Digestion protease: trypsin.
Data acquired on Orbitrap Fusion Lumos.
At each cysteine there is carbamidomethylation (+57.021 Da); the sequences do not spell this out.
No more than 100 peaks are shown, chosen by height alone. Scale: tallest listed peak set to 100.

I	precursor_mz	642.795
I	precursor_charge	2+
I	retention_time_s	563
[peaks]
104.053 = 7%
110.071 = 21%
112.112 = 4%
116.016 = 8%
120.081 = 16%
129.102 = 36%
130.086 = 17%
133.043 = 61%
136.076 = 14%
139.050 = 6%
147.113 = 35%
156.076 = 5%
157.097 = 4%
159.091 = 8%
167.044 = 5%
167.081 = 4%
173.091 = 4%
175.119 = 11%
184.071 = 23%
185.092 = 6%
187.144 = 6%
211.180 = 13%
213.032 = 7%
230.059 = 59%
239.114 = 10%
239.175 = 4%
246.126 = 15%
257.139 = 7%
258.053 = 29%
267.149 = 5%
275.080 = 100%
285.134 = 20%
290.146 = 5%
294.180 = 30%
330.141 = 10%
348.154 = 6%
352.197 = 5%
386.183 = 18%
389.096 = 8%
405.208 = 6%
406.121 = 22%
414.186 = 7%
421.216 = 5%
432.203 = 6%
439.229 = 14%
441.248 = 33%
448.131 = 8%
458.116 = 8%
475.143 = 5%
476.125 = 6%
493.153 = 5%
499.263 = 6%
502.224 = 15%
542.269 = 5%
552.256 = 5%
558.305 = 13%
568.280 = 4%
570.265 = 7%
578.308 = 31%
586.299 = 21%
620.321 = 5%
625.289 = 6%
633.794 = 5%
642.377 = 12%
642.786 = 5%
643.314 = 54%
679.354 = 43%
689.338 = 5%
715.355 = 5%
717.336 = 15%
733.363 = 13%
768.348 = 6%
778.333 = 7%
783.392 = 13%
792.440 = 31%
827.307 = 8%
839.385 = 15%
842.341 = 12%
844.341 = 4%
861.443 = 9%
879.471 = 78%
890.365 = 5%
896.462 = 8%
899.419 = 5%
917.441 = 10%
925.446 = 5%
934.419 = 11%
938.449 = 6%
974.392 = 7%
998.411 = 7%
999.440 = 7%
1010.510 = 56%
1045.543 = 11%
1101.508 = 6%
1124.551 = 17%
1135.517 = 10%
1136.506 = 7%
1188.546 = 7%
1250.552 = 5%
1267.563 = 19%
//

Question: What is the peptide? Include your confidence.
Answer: CNMSLTHFFK
Estimated confidence: 99%

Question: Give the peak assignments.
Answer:
  275.080 b2
  879.471 y7
  133.043 a1
  1010.510 y8
  679.354 y5
  129.102 y1-H2O
  147.113 y1
  441.248 y3
  578.308 y4
  792.440 y6
  294.180 y2
  258.053 b2-NH3
  406.121 b3
  110.071 immonium H
  285.134 int. HF
  386.183 int. THF
  1124.551 y9
  130.086 y1-NH3
  120.081 immonium F
  439.229 int. SLTH
  239.114 int. TH
  389.096 b3-NH3
  257.139 int. HF-CO
  974.392 b8-NH3
  104.053 immonium M
  499.263 int. LTHF
  432.203 int. HFF
  476.125 b4-NH3
  352.197 int. LTH
  475.143 b4-H2O
  633.794 prec-H2O^2
  493.153 b4
  844.341 b7